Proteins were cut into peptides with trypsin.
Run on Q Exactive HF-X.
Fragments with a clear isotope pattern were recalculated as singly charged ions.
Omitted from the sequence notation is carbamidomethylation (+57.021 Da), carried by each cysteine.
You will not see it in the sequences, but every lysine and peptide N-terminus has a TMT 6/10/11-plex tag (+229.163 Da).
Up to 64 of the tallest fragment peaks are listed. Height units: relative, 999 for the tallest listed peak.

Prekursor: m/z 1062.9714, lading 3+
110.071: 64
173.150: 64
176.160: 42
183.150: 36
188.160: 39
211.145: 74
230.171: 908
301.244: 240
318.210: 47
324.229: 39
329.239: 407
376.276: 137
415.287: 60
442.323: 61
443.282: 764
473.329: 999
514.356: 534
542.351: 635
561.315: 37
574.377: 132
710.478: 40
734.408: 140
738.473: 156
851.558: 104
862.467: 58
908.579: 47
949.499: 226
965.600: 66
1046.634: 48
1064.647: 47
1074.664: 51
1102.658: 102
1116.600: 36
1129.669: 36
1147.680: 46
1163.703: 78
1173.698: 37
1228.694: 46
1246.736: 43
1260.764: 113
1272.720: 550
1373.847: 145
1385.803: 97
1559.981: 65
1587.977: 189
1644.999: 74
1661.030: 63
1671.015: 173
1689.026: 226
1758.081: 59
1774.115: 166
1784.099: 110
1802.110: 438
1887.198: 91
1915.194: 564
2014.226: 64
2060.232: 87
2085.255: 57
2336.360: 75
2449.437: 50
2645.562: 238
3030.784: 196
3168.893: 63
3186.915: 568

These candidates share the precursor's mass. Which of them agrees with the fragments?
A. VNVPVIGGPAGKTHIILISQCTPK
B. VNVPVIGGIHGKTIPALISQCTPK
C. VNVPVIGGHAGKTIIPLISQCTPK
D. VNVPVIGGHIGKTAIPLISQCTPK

Pick C, VNVPVIGGHAGKTIIPLISQCTPK. b and y ions that find a matching peak: 16 for A, 16 for B, 26 for C and 22 for D.

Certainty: confident, 99%
Assigned peaks:
m/z 376.276: y1+
m/z 473.329: y2+
m/z 574.377: y3+
m/z 734.408: y4+
m/z 862.467: y5+
m/z 949.499: y6+
m/z 1272.720: y9+
m/z 1385.803: y10+
m/z 2014.226: y14+
m/z 2085.255: y15+
m/z 2336.360: y18+
m/z 2449.437: y19+
m/z 2645.562: y21+
m/z 329.239: b1+
m/z 443.282: b2+
m/z 542.351: b3+
m/z 738.473: b5+
m/z 851.558: b6+
m/z 908.579: b7+
m/z 965.600: b8+
m/z 1102.658: b9+
m/z 1173.698: b10+
m/z 1587.977: b12+
m/z 1689.026: b13+
m/z 1802.110: b14+
m/z 1915.194: b15+
m/z 1671.015: b13-H2O+
m/z 1784.099: b14-H2O+
m/z 301.244: a1+
m/z 415.287: a2+
m/z 514.356: a3+
m/z 710.478: a5+
m/z 1074.664: a9+
m/z 1559.981: a12+
m/z 1661.030: a13+
m/z 1774.115: a14+
m/z 1887.198: a15+
m/z 3186.915: precursor+
m/z 183.150: int. IP-CO
m/z 211.145: int. IP
m/z 324.229: int. IIP
m/z 561.315: int. PVIGGH
m/z 110.071: immonium H
m/z 230.171: intact tag